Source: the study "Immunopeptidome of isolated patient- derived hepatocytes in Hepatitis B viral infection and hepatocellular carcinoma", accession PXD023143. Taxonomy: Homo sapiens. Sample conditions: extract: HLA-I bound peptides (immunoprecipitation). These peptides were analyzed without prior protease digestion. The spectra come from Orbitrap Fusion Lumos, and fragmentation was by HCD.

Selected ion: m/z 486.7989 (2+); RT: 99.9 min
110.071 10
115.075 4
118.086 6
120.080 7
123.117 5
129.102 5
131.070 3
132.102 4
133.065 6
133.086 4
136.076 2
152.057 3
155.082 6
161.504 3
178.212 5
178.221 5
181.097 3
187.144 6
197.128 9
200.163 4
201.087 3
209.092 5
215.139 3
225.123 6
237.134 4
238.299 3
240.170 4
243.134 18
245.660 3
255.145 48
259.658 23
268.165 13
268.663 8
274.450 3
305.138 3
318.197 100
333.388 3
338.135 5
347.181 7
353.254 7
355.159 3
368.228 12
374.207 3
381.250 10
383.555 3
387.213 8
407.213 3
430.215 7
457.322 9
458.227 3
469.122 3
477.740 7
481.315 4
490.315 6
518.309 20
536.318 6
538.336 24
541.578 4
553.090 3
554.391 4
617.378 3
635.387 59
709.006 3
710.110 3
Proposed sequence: (pyro)-QLLPGLIHV (0.99)
Modified residues: cyclisation to pyroglutamate on the N-terminus | Elemental formula: C47H77N11O11 | Theoretical neutral mass: 971.5804 Da | Precursor error: +2.9 ppm | Intensity explained: 57% | Backbone bonds with an ion: 7 of 8 | Protein: Nitric oxide synthase 3 (NOS3, P29474) | Protein's organism: Homo sapiens | Observed mass: 971.583 Da | Residues whose order the peaks leave open: Q1-L2
Explained peaks:
m/z 118.086: y1
m/z 255.145: y2
m/z 368.228: y3
m/z 481.315: y4
m/z 538.336: y5
m/z 635.387: y6
m/z 318.197: y6 2+
m/z 225.123: b2
m/z 237.134: y2-H2O
m/z 197.128: a2
m/z 155.082: internal PG
m/z 268.165: internal LPG
m/z 381.250: internal LLPG
m/z 518.309: internal PGLIH
m/z 110.071: immonium H